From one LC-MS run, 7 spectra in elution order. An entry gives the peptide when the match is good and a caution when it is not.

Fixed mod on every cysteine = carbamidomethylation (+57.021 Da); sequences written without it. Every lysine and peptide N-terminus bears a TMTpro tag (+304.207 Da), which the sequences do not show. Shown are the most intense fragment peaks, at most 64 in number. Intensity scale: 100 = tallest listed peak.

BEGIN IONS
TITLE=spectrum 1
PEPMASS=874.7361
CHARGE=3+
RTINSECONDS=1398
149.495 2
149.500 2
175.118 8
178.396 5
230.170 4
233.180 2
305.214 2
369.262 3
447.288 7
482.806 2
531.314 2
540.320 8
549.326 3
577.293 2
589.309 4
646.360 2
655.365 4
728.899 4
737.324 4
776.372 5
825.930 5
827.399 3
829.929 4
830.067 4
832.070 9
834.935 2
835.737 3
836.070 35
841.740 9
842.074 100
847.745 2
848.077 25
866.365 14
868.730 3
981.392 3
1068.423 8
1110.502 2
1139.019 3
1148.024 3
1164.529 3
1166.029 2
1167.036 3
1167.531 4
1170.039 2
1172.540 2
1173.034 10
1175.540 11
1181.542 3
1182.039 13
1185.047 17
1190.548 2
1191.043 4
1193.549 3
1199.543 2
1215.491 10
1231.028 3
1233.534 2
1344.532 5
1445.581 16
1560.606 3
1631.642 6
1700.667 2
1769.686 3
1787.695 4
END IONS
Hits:
- KSS(ph)ADTEFSDECTTAER | 0.85
- KS(ph)SADTEFSDECTTAER | 0.10
The site of the modification is ambiguous.
PTMs: phosphorylation on S3 | Calculated monoisotopic mass: 2621.1813 Da | Protein's organism: Homo sapiens
Labelled peaks (best match):
- y1, 175.118
- y5, 577.293
- y6, 737.324
- y7, 866.365
- y8, 981.392
- y9, 1068.423
- y10, 1215.491
- y11, 1344.532
- y12, 1445.581
- y13, 1560.606
- y14, 1631.642
- b1^2, 369.262
- b5^2, 589.309
- y15-98, 1700.667
- y16-98, 1787.695
- b3-98^2, 447.288
- b4-98^2, 482.806
- b5-98^2, 540.320
- b7-98^2, 655.365
- b8-98^2, 728.899
- b10-98^2, 829.929
- b16-98^2, 1175.540
- prec-98^3, 842.074
- prec-18^3, 868.730
- intact tag, 305.214

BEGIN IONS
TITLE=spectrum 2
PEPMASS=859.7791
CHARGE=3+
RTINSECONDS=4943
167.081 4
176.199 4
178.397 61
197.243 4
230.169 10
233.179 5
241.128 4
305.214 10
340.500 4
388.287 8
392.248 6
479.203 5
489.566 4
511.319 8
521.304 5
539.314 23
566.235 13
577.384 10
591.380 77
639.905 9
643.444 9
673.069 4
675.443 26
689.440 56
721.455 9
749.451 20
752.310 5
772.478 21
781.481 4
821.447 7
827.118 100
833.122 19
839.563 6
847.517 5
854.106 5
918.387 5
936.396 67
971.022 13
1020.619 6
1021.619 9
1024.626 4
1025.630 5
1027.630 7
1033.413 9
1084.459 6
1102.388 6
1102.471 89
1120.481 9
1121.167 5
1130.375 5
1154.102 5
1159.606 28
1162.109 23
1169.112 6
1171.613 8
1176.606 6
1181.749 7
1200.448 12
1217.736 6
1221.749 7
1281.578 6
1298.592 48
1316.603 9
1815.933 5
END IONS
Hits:
- SFPIKPVPS(ph)PSWSGSCR | 0.99
PTMs: phosphorylation on S9 | Calculated monoisotopic mass: 2576.3108 Da | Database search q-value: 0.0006 | Protein's organism: Homo sapiens
Labelled peaks:
- y4, 479.203
- y5, 566.235
- y6, 752.310
- y8, 936.396
- y10, 1200.448
- b1, 392.248
- b2, 539.314
- b4, 749.451
- b5, 1181.749
- b5^2, 591.380
- b6^2, 639.905
- b7^2, 689.440
- y8-18, 918.387
- y10-98, 1102.471
- y12-98, 1298.592
- y15-98^2, 971.022
- b2-18, 521.304
- b9-98^2, 772.478
- a2, 511.319
- a4, 721.455
- prec-98^3, 827.118
- prec-17^3, 854.106
- int. PIK, 643.444
- int. PIKPV, 839.563
- intact tag, 305.214

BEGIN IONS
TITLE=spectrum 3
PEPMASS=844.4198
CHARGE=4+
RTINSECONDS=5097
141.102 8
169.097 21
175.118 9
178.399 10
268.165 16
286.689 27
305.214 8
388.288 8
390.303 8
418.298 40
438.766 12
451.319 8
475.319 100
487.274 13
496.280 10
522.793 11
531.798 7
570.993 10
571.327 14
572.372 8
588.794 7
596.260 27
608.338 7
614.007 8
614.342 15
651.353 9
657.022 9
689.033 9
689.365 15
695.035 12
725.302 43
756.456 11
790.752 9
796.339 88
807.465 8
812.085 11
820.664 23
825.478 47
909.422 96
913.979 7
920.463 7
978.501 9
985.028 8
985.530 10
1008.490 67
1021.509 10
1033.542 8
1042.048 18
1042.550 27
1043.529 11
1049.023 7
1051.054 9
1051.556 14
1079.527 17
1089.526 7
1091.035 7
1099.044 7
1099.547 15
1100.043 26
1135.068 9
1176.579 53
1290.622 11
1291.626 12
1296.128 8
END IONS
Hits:
- IGPPSS(ph)PSATDKEENPAVLAENCFR | 0.95
PTMs: phosphorylation on S6 | Calculated monoisotopic mass: 3373.6511 Da | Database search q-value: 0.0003 | Protein's organism: Homo sapiens
Labelled peaks:
- y1, 175.118
- y4, 596.260
- y5, 725.302
- y6, 796.339
- y7, 909.422
- y8, 1008.490
- y9, 1079.527
- y10, 1176.579
- y10^2, 588.794
- y11, 1290.622
- y16^2, 1099.044
- b1, 418.298
- b2, 475.319
- b3, 572.372
- b5, 756.456
- b12^2, 913.979
- b13^2, 978.501
- b15^2, 1100.043
- b6-98, 825.478
- b8-18, 1089.526
- b15-98^2, 1051.054
- b15-18^2, 1091.035
- a1, 390.303
- int. PA-28, 141.102
- int. PA, 169.097
- int. PAV, 268.165
- intact tag, 305.214
- b15-98^2 13C, 1051.556
- y16^2 13C, 1099.547
- y11 13C, 1291.626

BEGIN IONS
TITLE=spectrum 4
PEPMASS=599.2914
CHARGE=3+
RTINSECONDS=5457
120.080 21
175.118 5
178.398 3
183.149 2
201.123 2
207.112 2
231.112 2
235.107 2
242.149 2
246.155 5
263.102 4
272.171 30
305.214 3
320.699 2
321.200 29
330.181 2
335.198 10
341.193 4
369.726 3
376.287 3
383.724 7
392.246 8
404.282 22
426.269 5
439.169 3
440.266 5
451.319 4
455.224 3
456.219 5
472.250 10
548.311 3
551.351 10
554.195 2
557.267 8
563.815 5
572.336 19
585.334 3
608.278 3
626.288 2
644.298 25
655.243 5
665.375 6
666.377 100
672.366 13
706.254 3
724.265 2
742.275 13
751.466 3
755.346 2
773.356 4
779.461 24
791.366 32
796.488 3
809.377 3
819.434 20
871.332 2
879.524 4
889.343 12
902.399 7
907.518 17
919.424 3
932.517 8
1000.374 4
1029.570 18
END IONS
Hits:
- VFDLQFSTDS(ph)PR | 0.99
PTMs: phosphorylation on S10 | Calculated monoisotopic mass: 1794.8514 Da | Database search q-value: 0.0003 | Protein's organism: Homo sapiens
Labelled peaks:
- y1, 175.118
- y2, 272.171
- y3, 439.169
- y4, 554.195
- y5, 655.243
- y6, 742.275
- y7, 889.343
- b1, 404.282
- b2, 551.351
- b3, 666.377
- b4, 779.461
- b5, 907.518
- y3-98, 341.193
- y4-98, 456.219
- y5-98, 557.267
- y6-98, 644.298
- y6-18, 724.265
- y7-98, 791.366
- y7-18, 871.332
- y8-98, 919.424
- y8-17, 1000.374
- a1, 376.287
- a4, 751.466
- a5, 879.524
- int. FS-28, 207.112
- int. FS, 235.107
- int. LQ, 242.149
- int. FD, 263.102
- immonium F, 120.080
- intact tag, 305.214

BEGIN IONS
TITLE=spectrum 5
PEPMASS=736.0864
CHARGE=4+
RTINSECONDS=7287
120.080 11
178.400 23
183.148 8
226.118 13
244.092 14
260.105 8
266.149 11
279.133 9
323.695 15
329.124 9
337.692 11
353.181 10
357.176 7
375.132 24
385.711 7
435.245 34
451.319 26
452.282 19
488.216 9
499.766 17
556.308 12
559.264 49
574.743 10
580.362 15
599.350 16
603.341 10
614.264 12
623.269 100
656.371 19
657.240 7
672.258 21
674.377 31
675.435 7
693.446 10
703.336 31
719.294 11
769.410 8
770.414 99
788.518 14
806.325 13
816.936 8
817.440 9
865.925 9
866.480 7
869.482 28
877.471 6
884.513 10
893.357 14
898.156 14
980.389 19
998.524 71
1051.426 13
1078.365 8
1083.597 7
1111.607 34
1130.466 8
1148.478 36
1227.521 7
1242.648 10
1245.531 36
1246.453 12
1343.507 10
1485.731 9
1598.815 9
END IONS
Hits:
- FFGNVELMQDLPPASSSCPSMS(ph)R | 0.70
- FFGNVELMQDLPPASSSCPS(ph)MSR | 0.30
The site of the modification is ambiguous.
Protein's organism: Homo sapiens
Labelled peaks (best match):
- y5, 657.240
- y5^2, 329.124
- y9, 1078.365
- y11, 1246.453
- y12, 1343.507
- y12^2, 672.258
- y22^2, 1245.531
- b1, 452.282
- b2, 599.350
- b3, 656.371
- b4, 770.414
- b5, 869.482
- b6, 998.524
- b7, 1111.607
- b8, 1242.648
- b10, 1485.731
- b11, 1598.815
- y5-98, 559.264
- y6-98, 719.294
- y7-98, 806.325
- y8-98, 893.357
- y9-98, 980.389
- y10-98, 1051.426
- y11-98, 1148.478
- y11-98^2, 574.743
- y12-98^2, 623.269
- int. QD, 244.092
- int. MQ, 260.105
- int. PPA, 266.149
- int. PPAS, 353.181
- int. QDL, 357.176
- int. MQD, 375.132
- int. LMQD, 488.216
- immonium F, 120.080

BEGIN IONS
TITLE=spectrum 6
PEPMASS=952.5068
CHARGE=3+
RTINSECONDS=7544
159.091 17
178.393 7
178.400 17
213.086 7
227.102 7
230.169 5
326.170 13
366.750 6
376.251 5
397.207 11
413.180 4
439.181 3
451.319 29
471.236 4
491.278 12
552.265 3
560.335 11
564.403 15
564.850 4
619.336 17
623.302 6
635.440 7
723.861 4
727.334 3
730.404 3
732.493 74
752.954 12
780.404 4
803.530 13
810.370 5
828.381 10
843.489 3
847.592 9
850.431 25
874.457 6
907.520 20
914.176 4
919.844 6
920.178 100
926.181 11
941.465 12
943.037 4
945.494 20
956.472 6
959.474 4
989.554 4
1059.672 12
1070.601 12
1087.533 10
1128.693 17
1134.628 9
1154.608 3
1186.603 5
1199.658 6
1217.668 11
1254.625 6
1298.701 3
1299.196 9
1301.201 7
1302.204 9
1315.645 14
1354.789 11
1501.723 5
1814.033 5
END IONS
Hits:
- SS(ph)VSTIQVEWPEPDLAPAIK | 0.65
- S(ph)SVSTIQVEWPEPDLAPAIK | 0.25
- SSVS(ph)TIQVEWPEPDLAPAIK | 0.05
The site of the modification is ambiguous.
Protein's organism: Homo sapiens
Labelled peaks (best match):
- y1, 451.319
- y2, 564.403
- y3, 635.440
- y4, 732.493
- y4^2, 366.750
- y5, 803.530
- y8, 1128.693
- y8^2, 564.850
- y10, 1354.789
- b6, 959.474
- b7, 1087.533
- b8, 1186.603
- b9, 1315.645
- b10, 1501.723
- b3-98, 560.335
- b4-18, 727.334
- b5-18, 828.381
- b6-18, 941.465
- b7-98, 989.554
- b9-98, 1217.668
- prec-98^3, 919.844
- int. PDL, 326.170
- int. PDLA, 397.207
- int. EWP, 413.180
- int. PEPD, 439.181
- int. PEPDL, 552.265
- int. PEPDLA, 623.302
- immonium W, 159.091

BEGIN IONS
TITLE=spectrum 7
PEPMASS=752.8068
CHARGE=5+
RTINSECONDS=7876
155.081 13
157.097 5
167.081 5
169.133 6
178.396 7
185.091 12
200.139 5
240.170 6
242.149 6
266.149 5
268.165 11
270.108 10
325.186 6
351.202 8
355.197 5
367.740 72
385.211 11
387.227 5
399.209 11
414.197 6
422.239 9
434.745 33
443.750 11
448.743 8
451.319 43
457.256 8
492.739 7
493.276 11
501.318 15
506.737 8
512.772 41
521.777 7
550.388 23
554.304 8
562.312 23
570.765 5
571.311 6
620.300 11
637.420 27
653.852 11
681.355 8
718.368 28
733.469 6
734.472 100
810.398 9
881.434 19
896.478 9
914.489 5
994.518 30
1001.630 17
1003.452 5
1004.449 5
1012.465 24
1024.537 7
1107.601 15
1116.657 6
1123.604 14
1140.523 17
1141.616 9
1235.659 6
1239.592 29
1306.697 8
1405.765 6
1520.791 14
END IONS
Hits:
- EGASS(ph)PVQVPGPVAASTEALLQAVDPGLPSVK | 0.65
- EGAS(ph)SPVQVPGPVAASTEALLQAVDPGLPSVK | 0.25
The site of the modification is ambiguous.
Labelled peaks (best match):
- y1, 451.319
- y2, 550.388
- y3, 637.420
- y4, 734.472
- y4^2, 367.740
- y7, 1001.630
- y7^2, 501.318
- y8, 1116.657
- b3, 562.312
- b7, 1012.465
- b8, 1140.523
- b9, 1239.592
- b5-98, 718.368
- b7-98, 914.489
- b9-98, 1141.616
- int. PG, 155.081
- int. PS-28, 157.097
- int. PS-18, 167.081
- int. PS, 185.091
- int. LQ, 242.149
- int. PVA, 268.165
- int. DPG, 270.108
- int. PVQ, 325.186
- int. VPGP, 351.202
- int. GLPS, 355.197
- int. QAVD, 414.197
- int. PGPVA, 422.239
- int. PGPVAA, 493.276

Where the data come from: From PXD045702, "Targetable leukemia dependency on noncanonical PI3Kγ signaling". The sample is from Homo sapiens. Urea lysis, reduction/alkylation, LysC/trypsin digestion, TMTpro-18plex labelling, Fe-NTA phosphopeptide enrichment (mini-phos), StageTip desalting; nanoLC on Accucore C18 column, Orbitrap Fusion Lumos with FAIMSpro, high-resolution MS2. The sample: extract: phosphopeptide enrichment (Fe-NTA). Cleaved with trypsin. Acquisition details: instrument Orbitrap Fusion Lumos, fragmentation HCD.